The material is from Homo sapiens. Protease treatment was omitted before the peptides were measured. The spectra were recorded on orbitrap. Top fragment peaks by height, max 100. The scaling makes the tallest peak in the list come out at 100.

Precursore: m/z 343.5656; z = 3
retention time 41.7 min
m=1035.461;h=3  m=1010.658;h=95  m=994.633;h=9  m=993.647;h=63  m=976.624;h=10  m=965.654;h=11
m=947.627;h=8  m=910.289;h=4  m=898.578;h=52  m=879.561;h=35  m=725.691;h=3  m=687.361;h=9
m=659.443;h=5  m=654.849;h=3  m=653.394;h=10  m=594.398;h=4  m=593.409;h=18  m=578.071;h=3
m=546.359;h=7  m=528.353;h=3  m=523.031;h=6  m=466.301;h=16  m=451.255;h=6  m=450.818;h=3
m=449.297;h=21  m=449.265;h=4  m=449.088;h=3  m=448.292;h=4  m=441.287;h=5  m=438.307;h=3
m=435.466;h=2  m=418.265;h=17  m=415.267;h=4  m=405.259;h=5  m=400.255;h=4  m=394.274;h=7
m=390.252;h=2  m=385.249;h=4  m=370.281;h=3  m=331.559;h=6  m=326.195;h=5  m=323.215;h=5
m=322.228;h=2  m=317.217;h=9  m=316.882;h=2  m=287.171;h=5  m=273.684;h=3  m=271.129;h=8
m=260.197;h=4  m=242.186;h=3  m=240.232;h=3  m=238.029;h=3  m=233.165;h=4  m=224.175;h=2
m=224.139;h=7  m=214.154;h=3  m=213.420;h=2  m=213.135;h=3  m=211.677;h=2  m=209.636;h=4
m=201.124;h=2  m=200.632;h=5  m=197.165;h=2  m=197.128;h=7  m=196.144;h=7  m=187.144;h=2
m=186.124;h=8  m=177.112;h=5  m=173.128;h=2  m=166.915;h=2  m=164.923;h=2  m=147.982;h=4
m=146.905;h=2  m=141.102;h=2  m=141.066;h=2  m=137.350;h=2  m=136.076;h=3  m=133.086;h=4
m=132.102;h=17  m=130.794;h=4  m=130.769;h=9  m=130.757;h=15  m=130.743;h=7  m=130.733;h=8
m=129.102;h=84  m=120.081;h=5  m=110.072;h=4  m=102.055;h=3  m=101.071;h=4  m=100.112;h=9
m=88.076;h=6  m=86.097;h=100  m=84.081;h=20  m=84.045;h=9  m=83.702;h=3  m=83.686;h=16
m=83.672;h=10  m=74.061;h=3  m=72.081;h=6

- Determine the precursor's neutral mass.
  (m/z − 1.00728) × 3 = 1027.675 Da.

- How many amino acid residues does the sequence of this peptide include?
  9 residues in total.

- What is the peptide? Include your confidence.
  QLKLKTGKL
ID confidence: near certain, 99%

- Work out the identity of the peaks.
  86.10 is L/I immonium | 449.30 is b8^2 | 84.08 is K-NH3 immonium | 593.41 is b5-H2O | 132.10 is y1 | 418.27 is y4 | 466.30 is b4-NH3 | 317.22 is y3 | 84.05 is Q-NH3 immonium | 224.14 is b2-H2O | 546.36 is y5 | 394.27 is y7^2 | 200.63 is y4-H2O^2 | 287.17 is int. KTG | 177.11 is b3-NH3^2 | 659.44 is y6 | 400.26 is y4-H2O | 385.25 is b7^2 | 209.64 is y4^2 | 594.40 is b5-NH3 | 101.07 is a1 | 260.20 is y2 | 415.27 is int. KTGK | 233.17 is b4-H2O^2 | 450.82 is y8^2 | 74.06 is T immonium | 528.35 is y5-H2O | 370.28 is int. KLK | 242.19 is y2-H2O | 214.15 is a2 | 273.68 is y5^2 | 201.12 is y4-NH3^2

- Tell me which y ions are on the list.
  y1, y2, y3, y4, y5, y6, y7 and y8.

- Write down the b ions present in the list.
  b7 and b8.

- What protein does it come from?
  Cathepsin S (CTSS, P25774), residues 151 to 159.